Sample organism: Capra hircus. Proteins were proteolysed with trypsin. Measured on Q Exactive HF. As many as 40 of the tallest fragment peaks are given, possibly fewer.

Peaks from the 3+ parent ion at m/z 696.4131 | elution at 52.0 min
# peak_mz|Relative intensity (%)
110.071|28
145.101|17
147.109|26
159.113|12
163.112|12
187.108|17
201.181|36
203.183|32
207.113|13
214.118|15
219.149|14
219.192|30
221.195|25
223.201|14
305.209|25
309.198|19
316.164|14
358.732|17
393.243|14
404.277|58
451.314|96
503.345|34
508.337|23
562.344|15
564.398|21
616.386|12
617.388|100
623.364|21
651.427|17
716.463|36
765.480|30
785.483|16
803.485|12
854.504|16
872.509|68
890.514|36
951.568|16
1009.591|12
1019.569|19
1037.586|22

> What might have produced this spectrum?
[+304.2054]-VVNVSSFVSVNSLK[+304.2054] (prob. 0.99)

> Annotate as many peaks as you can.
451.314 y1, 564.398 y2, 651.427 y3, 951.568 y6, 404.277 b1, 503.345 b2, 617.388 b3, 716.463 b4, 803.485 b5, 890.514 b6, 1037.586 b7, 785.483 b5-H2O, 872.509 b6-H2O, 1019.569 b7-H2O, 1009.591 a7, 187.108 int(VS), 214.118 int(VN), 305.209 tag ion

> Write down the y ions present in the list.
y1, y2, y3 and y6.